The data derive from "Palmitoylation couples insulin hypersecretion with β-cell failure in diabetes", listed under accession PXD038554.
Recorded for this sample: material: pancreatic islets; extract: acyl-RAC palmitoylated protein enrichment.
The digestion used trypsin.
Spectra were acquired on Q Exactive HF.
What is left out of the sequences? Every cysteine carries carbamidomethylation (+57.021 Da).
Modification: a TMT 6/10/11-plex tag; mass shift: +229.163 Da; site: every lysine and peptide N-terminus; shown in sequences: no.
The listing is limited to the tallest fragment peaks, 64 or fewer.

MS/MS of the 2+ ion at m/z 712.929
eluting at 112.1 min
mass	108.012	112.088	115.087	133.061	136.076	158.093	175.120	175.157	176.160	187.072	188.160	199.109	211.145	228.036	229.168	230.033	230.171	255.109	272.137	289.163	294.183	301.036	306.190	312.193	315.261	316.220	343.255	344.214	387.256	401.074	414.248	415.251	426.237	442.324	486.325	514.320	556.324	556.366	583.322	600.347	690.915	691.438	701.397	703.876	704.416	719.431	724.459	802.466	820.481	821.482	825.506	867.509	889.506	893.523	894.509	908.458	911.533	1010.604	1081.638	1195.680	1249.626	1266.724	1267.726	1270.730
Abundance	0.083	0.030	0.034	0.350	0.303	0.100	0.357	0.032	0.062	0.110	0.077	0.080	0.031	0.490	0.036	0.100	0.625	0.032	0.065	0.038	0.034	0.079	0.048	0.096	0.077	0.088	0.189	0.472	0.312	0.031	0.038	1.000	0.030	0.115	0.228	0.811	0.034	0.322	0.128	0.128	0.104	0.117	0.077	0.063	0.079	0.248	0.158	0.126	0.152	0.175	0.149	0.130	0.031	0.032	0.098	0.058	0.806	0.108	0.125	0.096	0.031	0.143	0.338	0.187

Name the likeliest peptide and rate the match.
NAVPITPTLNR (prob. 99%)

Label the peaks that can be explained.
415.251 (b2), 514.320 (b3), 911.533 (y8), 230.171 (tag ion), 344.214 (b1), 175.120 (y1), 387.256 (a2), 486.325 (a3), 724.459 (b5), 825.506 (b6), 583.322 (y5-NH3), 600.347 (y5), 1081.638 (y10), 1010.604 (y9), 158.093 (y1-NH3), 894.509 (y8-NH3), 312.193 (int PIT), 316.220 (a1), 199.109 (int TP), 704.416 (precursor-NH3²⁺), 701.397 (y6), 272.137 (y2-NH3), 289.163 (y2), 294.183 (int PIT-H2O), 893.523 (y8-H2O), 211.145 (int PI), 426.237 (int PTLN), 112.088 (imm. R-NH3)

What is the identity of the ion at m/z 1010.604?
The peak at m/z 1010.604 is the ion y9, which here means the last 9 residues (VPITPTLNR), charge 1+.

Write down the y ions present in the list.
y1, y2, y5, y6, y8, y9 and y10.